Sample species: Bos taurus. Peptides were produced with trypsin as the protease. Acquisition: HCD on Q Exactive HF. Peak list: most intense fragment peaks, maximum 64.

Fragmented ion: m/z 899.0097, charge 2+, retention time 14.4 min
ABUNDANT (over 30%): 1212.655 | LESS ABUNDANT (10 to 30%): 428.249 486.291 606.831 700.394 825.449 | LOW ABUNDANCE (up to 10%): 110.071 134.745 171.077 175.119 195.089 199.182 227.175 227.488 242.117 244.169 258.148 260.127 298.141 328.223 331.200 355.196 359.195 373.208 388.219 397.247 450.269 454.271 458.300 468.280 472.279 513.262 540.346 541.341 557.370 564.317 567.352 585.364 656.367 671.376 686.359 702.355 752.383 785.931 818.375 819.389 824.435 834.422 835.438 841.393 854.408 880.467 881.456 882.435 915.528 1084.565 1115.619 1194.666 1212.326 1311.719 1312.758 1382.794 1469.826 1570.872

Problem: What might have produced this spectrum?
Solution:
- LLTSAVPAESKPSKPSGK, probability 99%

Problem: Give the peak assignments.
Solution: 388.219 y4+, 700.394 y7+, 915.528 y9+, 1115.619 y11+, 1212.655 y12+, 606.831 y12++, 1311.719 y13+, 656.367 y13++, 1570.872 y16+, 785.931 y16++, 227.175 b2+, 328.223 b3+, 486.291 b5+, 585.364 b6+, 1194.666 b12+, 397.247 b4-H2O+, 468.280 b5-H2O+, 567.352 b6-H2O+, 199.182 a2+, 458.300 a5+, 298.141 internal PAE, 355.196 internal SAVP, 359.195 internal TSAV, 373.208 internal LTSA

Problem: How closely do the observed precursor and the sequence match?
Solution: Referenced to the computed m/z of 899.0095, the error is +0.3 ppm.